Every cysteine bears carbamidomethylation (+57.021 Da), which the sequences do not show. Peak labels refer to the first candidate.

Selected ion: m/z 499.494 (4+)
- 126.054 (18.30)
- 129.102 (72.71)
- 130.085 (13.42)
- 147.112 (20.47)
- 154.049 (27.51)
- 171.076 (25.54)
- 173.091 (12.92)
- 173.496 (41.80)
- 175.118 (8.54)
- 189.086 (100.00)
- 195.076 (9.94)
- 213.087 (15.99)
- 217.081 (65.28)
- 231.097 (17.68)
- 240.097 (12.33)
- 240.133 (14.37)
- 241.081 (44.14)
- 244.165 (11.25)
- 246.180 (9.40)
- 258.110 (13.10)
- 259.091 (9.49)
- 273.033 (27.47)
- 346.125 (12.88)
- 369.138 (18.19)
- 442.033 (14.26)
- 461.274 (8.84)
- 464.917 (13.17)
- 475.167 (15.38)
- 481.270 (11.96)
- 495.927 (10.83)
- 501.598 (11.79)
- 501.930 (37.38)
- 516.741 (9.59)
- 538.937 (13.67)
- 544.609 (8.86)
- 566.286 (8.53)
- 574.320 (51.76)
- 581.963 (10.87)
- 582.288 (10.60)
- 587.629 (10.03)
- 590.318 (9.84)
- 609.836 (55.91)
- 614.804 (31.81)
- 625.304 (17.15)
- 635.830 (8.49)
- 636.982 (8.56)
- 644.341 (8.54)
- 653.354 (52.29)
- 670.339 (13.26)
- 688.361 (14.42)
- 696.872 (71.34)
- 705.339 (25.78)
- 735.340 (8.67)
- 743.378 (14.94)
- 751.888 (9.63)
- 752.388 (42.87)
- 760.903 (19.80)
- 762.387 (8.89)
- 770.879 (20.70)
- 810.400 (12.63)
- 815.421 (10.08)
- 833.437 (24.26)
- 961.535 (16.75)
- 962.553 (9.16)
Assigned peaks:
ion	m/z
a2	189.09
y1-H2O	129.10
y13^2	696.87
b2	217.08
y11^2	609.84
y12^2	653.35
y10^2	574.32
int EE-H2O	241.08
y14-NH3^2	752.39
y6	705.34
y7	833.44
y1	147.11
y14^2	760.90
int ET	231.10
y8	961.54
int ET-H2O	213.09
b4	475.17
y13-NH3^2	688.36
y1-NH3	130.09
y13^3	464.92
int EQ	258.11
b3	346.13
int EQ-H2O	240.10
y8^2	481.27
y7-H2O	815.42
y5	590.32
y14-H2O^2	751.89
int EE	259.09
y2	246.18
y4	461.27
y12-H2O^2	644.34
Peptide: SEEEQSSASVKKDETNVK [0.99]
Modified residues: none; Formula: C80H135N23O36; Matched intensity: 63%; Backbone bonds with an ion: 14 of 17; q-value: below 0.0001; Taxon: Mus musculus; Precursor neutral mass: 1993.947 Da

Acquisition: Species: Mus musculus. The protease here was trypsin. MS/MS on Orbitrap Fusion Lumos, fragmentation by HCD.